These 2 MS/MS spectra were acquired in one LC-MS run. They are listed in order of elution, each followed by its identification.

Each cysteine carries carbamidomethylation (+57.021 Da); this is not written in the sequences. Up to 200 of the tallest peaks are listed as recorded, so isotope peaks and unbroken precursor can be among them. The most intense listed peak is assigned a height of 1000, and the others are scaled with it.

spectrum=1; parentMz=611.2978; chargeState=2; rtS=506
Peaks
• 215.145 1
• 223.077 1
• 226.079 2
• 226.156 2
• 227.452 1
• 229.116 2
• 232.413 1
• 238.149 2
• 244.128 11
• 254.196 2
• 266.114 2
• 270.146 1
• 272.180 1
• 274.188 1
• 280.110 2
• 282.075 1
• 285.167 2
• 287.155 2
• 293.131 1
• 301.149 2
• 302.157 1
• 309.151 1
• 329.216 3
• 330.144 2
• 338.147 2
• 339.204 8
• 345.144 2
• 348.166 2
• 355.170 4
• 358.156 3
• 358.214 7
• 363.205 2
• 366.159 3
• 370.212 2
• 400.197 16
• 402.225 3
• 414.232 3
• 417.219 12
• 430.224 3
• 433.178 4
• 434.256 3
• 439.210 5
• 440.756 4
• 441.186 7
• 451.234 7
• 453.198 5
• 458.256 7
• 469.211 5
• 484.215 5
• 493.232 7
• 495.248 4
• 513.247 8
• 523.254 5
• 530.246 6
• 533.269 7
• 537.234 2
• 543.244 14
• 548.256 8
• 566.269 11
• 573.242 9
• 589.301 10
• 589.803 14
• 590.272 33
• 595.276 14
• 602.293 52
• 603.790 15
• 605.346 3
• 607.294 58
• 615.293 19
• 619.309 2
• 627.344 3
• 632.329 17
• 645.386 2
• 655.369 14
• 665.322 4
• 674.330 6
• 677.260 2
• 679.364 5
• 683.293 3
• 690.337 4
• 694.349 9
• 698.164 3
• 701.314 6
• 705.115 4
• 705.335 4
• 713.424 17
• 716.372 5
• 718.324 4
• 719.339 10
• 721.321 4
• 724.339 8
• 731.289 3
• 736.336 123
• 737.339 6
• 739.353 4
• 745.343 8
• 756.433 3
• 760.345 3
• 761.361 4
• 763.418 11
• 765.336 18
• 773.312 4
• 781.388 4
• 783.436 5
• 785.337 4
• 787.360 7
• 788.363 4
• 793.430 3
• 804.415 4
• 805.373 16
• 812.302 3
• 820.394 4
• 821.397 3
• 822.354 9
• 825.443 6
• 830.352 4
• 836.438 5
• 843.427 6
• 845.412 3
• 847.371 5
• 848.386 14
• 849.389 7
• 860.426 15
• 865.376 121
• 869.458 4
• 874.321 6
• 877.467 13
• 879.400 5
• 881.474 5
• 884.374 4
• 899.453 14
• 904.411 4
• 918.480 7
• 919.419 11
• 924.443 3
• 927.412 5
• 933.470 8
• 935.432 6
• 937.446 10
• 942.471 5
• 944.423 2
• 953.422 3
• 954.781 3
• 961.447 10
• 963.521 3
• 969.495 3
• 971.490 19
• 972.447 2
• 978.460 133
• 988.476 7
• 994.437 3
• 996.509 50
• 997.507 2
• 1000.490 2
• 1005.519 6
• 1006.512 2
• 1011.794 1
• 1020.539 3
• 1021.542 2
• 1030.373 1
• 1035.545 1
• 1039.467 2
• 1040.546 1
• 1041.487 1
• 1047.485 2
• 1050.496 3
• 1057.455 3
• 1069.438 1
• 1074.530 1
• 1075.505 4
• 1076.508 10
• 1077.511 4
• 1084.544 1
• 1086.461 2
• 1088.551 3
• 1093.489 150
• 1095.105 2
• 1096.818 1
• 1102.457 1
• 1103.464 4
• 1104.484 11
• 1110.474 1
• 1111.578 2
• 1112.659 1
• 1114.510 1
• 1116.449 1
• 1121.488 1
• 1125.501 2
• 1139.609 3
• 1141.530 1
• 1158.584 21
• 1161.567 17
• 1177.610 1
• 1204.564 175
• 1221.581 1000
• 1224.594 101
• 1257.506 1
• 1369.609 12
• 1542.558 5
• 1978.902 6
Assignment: KDLEEW(kyn)NQR (fairly confident)
Elemental formula: C51H80N16O19
Measured neutral mass: 1220.581 Da
Peak identities:
417.219 y3
607.294 y4
736.336 y5
865.376 y6
978.460 y7
1093.489 y8
244.128 b2
615.293 b5
805.373 b6
919.419 b7
285.167 y2-H2O
400.197 y3-NH3
590.272 y4-NH3
718.324 y5-H2O
847.371 y6-H2O
339.204 b3-H2O
787.360 b6-H2O
329.216 a3
602.293 precursor-H2O²⁺
1221.581 precursor
737.339 y5 iso1
788.363 b6-H2O iso1

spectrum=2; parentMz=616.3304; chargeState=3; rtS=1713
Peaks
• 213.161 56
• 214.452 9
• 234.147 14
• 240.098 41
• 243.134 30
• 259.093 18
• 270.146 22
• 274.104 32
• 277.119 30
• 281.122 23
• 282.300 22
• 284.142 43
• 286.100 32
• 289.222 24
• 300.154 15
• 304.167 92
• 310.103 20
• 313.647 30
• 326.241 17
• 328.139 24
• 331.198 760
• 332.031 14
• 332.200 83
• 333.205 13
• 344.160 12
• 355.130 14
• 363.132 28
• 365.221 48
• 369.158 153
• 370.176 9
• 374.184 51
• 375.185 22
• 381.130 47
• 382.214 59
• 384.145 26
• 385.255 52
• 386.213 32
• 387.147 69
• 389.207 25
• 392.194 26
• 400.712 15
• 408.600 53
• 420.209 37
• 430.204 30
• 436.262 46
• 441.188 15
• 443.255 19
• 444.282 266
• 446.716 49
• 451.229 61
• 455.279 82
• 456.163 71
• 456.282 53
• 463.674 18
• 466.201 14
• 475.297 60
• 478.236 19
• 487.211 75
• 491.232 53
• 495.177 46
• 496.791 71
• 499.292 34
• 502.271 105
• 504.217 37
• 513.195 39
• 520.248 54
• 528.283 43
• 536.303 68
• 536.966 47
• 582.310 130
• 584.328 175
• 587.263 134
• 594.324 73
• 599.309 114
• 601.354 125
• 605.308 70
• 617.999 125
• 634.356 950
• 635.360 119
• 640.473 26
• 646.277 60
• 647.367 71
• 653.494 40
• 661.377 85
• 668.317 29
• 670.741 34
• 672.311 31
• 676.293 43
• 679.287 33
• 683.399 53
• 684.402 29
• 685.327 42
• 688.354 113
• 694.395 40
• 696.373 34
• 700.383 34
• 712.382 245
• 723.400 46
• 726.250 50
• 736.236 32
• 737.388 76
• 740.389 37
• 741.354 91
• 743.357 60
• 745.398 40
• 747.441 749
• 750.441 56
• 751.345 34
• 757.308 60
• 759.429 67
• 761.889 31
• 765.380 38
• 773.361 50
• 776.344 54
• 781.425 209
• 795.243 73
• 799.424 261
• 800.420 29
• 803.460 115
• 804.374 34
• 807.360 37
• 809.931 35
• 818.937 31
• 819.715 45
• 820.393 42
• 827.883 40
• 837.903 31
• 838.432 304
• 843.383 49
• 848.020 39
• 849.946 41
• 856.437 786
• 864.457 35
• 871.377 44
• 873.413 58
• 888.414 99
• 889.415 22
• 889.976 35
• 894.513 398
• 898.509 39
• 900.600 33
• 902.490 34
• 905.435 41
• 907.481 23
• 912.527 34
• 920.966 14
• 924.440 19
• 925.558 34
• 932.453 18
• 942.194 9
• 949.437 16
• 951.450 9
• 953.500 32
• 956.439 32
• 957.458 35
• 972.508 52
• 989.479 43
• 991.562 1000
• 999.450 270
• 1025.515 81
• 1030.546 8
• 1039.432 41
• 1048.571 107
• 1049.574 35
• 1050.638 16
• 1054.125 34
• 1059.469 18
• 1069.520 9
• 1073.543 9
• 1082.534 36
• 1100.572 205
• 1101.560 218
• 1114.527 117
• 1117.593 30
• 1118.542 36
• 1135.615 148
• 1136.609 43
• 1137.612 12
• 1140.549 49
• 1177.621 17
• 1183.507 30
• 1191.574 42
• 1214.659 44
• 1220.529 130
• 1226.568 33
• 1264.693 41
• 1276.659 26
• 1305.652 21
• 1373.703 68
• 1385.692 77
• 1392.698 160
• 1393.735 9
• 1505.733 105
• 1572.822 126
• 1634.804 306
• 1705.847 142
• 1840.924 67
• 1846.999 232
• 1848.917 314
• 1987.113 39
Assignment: LVIEEQSGPFIW(kyn)IPSK (fairly confident)
Elemental formula: C87H135N19O25
Measured neutral mass: 1845.969 Da
Peak identities:
234.147 y2
331.198 y3
444.282 y4
634.356 y5
747.441 y6
894.513 y7
991.562 y8
1048.571 y9
1135.615 y10
1392.698 y12
213.161 b2
326.241 b3
455.279 b4
584.328 b5
712.382 b6
799.424 b7
856.437 b8
953.500 b9
1100.572 b10
365.221 y6-H2O²⁺
1117.593 y10-H2O
688.354 y12-NH3²⁺
781.425 b7-H2O
838.432 b8-H2O
1082.534 b10-H2O
1385.692 b12-H2O
1846.999 precursor
243.134 IE internal
259.093 EE internal
304.167 IW(kyn) internal
332.200 y3 iso1
333.205 y3 iso2
456.282 b4 iso1
635.360 y5 iso1
800.420 b7 iso1
1049.574 y9 iso1
1136.609 y10 iso1
1137.612 y10 iso2

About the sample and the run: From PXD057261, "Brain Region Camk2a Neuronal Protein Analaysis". The sample derives from Mus musculus. Sample details: extract: BONCAT-labelled protein enrichment (DBCO beads). Protein digestion was performed with trypsin. Measured on timsTOF Pro.